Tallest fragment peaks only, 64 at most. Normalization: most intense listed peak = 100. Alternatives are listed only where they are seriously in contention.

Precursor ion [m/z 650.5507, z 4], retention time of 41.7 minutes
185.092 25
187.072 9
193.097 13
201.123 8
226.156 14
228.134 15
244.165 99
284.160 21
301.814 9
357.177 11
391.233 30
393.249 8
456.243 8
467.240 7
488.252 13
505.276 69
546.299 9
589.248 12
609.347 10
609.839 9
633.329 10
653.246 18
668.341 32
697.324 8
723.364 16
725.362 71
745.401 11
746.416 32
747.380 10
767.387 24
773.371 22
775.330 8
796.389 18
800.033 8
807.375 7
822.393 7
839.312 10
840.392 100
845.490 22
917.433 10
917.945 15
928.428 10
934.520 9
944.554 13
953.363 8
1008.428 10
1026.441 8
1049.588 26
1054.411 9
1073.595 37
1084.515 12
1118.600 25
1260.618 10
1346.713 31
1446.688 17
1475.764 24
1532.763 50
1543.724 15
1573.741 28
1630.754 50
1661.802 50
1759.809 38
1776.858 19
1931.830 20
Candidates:
  SPVLPQRRDS(+79.97)VEEGEDGYNFPK | high, 85%
  none of these | very low, 15%
PTMs: phosphorylation on S10
Precursor mass error: -0.6 ppm
Matched intensity: 65%
Bond coverage: 11 of 21
Stretches of unproven order: S1-P2, L4-D9, S10-E13, P21-K22
Fragment annotation:
185.09  b2+
187.07  internal EG
226.16  y2-H2O+
244.17  y2+
284.16  b3+
391.23  y3+
488.25  y4-NH3+
505.28  y4+
609.35  b11-H3PO4++
668.34  y5+
725.36  y6+
807.38  b14-NH3++
840.39  y7+
917.43  b17-H3PO4++
1008.43  y9-H2O+
1026.44  y9+
1049.59  b9+
1118.60  b10-H3PO4+
1346.71  b12-H3PO4+
1475.76  b13-H3PO4+
1532.76  b14-H3PO4+
1573.74  b13+
1630.75  b14+
1661.80  b15-H3PO4+
1759.81  b15+
1776.86  b16-H3PO4+
1931.83  b17+

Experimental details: The specimen is from Sordaria macrospora. Recorded for this sample: strain: R19027 (wild type); genotype: wild type; genome: PRJNA391581; material: mycelium; time: 7 days; medium: BMM liquid medium; method: trypsin digestion, pH 8. Enzyme: trypsin.